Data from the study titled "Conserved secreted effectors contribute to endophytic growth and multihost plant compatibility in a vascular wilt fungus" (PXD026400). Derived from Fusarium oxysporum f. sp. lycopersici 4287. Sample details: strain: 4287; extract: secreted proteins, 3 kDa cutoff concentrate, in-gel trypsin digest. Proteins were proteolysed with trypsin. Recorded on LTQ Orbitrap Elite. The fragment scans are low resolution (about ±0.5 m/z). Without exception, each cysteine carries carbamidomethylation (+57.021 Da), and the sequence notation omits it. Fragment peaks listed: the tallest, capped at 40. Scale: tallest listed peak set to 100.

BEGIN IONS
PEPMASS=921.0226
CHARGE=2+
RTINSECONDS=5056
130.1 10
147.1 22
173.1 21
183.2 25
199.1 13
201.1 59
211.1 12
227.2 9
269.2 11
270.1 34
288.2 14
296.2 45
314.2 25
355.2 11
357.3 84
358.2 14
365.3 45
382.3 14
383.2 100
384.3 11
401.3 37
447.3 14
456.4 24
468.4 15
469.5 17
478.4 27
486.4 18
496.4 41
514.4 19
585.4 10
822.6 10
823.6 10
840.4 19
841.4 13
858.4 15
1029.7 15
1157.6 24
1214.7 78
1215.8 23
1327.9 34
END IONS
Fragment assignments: 147.1 [y1], 357.3 [y3], 456.4 [y4], 585.4 [y5], 1029.7 [y9], 1157.6 [y11], 1214.7 [y12], 1327.9 [y13], 201.1 [b2], 314.2 [b3], 401.3 [b4], 514.4 [b5], 130.1 [y1-NH3], 183.2 [b2-H2O], 296.2 [b3-H2O], 383.2 [b4-H2O], 496.4 [b5-H2O], 173.1 [a2], 486.4 [a5], 358.2 [y3 M+1], 384.3 [b4-H2O M+1], 1215.8 [y12 M+1]
Putative peptide: ISISLIGGATQNTQ[Deamidated]VPIK
P(correct): 75%
Other candidates: ISISLIGGATQN[Deamidated]TQVPIK (15%); ISISLIGGATQ[Deamidated]NTQVPIK (10%)
Protein's organism: Fusarium oxysporum